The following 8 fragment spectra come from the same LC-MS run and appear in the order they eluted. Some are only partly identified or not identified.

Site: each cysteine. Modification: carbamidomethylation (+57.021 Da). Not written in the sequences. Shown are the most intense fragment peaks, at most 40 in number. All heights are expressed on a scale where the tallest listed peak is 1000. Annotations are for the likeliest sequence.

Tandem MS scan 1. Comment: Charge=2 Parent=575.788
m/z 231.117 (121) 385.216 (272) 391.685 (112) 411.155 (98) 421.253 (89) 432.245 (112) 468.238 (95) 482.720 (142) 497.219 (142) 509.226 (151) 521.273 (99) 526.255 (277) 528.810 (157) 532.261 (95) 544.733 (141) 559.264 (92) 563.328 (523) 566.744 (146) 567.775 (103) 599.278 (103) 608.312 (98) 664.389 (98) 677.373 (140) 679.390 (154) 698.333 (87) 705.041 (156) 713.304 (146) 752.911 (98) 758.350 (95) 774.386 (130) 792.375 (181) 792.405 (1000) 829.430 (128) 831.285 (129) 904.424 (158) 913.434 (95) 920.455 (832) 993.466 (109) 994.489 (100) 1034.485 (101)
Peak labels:
231.117: b2
421.253: y3
526.255: y9²⁺
563.328: y5
677.373: y6
713.304: b7-NH3
792.405: y7
920.455: y8
1034.485: y9-NH3
Assignment: VMQN(+0.98)NAAVFR [high] / VMQNN(+0.98)AAVFR [very low]
The peaks do not settle the modification site.
Molecular formula: C49H79N15O15S
Backbone bonds with an ion: 6 of 9

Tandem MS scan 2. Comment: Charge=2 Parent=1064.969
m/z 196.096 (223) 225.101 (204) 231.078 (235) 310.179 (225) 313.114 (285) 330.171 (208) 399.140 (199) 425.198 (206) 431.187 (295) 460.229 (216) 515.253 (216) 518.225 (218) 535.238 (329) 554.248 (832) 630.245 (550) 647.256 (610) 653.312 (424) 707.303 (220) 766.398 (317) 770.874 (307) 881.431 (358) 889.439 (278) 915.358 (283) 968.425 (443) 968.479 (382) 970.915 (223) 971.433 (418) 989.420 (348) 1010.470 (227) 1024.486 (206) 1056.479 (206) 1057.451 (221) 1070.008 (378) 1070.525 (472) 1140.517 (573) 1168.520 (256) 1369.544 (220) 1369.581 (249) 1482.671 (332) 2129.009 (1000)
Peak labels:
310.179: y2
425.198: y3
431.187: b4
518.225: b5
554.248: y4
630.245: b6-NH3
647.256: b6
653.312: y5
766.398: y6
881.431: y7
970.915: y16²⁺
989.420: b9
1140.517: y9
1369.581: y11
1482.671: y12
Assignment: TSQNSELNN(+0.98)MQDLVEDYK [high] / TSQNSELN(+0.98)NMQDLVEDYK [very low]
The peaks do not settle the modification site.
Molecular formula: C87H137N23O37S
Backbone bonds with an ion: 12 of 17

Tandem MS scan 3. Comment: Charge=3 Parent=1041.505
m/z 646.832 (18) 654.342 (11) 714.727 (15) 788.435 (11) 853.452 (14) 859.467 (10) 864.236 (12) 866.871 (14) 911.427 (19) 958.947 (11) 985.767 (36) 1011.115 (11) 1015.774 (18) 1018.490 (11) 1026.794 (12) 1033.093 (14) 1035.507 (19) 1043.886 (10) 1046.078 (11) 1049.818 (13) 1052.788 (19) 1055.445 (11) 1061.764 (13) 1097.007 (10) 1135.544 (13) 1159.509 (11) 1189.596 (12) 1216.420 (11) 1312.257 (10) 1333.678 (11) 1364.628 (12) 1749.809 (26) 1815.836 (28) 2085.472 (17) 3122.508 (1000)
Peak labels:
654.342: b14²⁺
788.435: y7
853.452: b9
859.467: y8
866.871: b18-NH3²⁺
1035.507: p-H2O³⁺
1097.007: b23²⁺
1135.544: y23²⁺
1159.509: b25-NH3²⁺
1749.809: b18
1815.836: y18
3122.508: p
Assignment: PSGSEPGKLPAASQPDDDAPSTSAAASVGWLR [low]

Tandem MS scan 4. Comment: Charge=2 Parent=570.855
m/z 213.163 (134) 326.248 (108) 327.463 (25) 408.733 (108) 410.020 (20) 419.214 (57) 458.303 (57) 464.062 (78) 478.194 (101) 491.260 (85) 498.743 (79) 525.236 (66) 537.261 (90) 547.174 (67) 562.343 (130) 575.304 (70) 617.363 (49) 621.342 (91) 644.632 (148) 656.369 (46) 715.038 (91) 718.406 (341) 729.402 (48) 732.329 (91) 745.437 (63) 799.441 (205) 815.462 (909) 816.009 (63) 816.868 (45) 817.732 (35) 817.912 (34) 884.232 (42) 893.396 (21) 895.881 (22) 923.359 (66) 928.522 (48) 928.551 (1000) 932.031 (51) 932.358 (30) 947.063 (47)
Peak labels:
213.163: b2
326.248: b3
562.343: p-NH3²⁺
617.363: y5
718.406: y6
815.462: y7
928.551: y8
Assignment: LVLPTN(+0.98)TLIR [low]

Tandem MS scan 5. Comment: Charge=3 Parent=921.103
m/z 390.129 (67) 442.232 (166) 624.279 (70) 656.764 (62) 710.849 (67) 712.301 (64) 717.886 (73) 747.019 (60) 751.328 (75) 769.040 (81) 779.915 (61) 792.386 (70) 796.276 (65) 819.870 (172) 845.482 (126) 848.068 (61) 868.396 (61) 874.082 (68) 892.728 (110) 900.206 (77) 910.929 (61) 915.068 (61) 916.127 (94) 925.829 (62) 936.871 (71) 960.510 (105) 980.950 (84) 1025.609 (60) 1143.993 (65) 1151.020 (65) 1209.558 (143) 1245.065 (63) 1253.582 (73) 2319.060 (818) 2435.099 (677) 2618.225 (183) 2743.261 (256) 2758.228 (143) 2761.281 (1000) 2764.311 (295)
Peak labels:
442.232: b5
710.849: y12-H2O²⁺
819.870: b15²⁺
845.482: y8
960.510: y9
1143.993: b21-NH3²⁺
1209.558: y21-NH3²⁺
1245.065: y22-NH3²⁺
1253.582: y22²⁺
2435.099: y21
Assignment: AALADPSN(+0.98)SVHQMWEYDSQTALVAR [low] / AALADPSNSVHQ(+0.98)MWEYDSQTALVAR [very low]
The peaks do not settle the modification site.

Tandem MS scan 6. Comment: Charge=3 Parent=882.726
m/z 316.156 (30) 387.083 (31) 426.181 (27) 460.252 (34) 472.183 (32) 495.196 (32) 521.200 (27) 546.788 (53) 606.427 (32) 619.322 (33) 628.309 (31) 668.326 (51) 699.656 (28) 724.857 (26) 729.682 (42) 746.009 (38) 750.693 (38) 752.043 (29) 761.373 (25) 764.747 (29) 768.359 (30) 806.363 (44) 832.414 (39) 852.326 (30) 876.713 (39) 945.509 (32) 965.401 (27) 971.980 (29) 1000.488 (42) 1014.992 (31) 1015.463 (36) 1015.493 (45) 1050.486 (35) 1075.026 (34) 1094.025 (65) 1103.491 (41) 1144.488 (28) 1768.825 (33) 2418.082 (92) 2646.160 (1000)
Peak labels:
546.788: y9²⁺
668.326: y11²⁺
761.373: y12²⁺
832.414: y7
876.713: p-H2O³⁺
945.509: y8
965.401: b16²⁺
1014.992: y16²⁺
1015.493: y16²⁺ 13C
1050.486: y17²⁺
1094.025: y18²⁺
2646.160: p
Assignment: NN(+0.98)DDSASYKEWQDFLDVAEKDR [low] / N(+0.98)NDDSASYKEWQDFLDVAEKDR [very low]
The peaks do not settle the modification site.

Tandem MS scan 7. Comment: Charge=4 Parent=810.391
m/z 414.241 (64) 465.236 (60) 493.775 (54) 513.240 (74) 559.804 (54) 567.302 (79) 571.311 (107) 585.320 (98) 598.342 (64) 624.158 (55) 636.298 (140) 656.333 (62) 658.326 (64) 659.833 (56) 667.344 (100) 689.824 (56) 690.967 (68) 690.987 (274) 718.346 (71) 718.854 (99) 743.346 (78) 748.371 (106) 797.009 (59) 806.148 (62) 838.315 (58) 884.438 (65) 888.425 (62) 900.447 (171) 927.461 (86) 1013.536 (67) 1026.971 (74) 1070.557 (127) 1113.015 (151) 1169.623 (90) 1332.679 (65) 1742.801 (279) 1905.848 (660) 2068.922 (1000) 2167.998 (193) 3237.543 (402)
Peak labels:
659.833: b12²⁺
667.344: y7
900.447: b8
927.461: y9
3237.543: p
Assignment: ISRVEAEDVGVYYCAN(+0.98)LQELPYTFGGGTK with an M+1 precursor [low] / ISRVEAEDVGVYYCANLQ(+0.98)ELPYTFGGGTK with an M+1 precursor [very low]

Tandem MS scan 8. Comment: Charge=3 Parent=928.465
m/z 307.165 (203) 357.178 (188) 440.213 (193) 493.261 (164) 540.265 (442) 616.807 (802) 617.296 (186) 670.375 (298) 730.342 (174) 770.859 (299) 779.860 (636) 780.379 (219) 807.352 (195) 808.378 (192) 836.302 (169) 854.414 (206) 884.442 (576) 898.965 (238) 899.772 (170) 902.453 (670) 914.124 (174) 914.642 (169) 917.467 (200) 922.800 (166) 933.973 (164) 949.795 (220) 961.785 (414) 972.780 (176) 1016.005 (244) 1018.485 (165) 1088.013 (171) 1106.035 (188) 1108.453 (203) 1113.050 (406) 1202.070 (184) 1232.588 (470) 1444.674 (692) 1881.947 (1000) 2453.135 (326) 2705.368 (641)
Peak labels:
357.178: internal-LEN
440.213: internal-INPD
540.265: b5-NH3
616.807: y11²⁺
770.859: y14-H2O²⁺
779.860: y14²⁺
807.352: y7
884.442: b8-H2O
902.453: b8
922.800: p-NH3³⁺
1232.588: y11
1444.674: y13
1881.947: y17
2453.135: y22-NH3
Assignment: VTLENPTFPIINPDPNITDAVTN(+0.98)MR [low]

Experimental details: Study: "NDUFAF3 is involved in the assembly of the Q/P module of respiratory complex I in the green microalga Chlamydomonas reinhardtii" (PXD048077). The sample was obtained from Chlamydomonas reinhardtii. Recorded for this sample: material: purified mitochondria; extract: immunoprecipitation eluate. The protease here was trypsin. What were the spectra measured on? Q Exactive.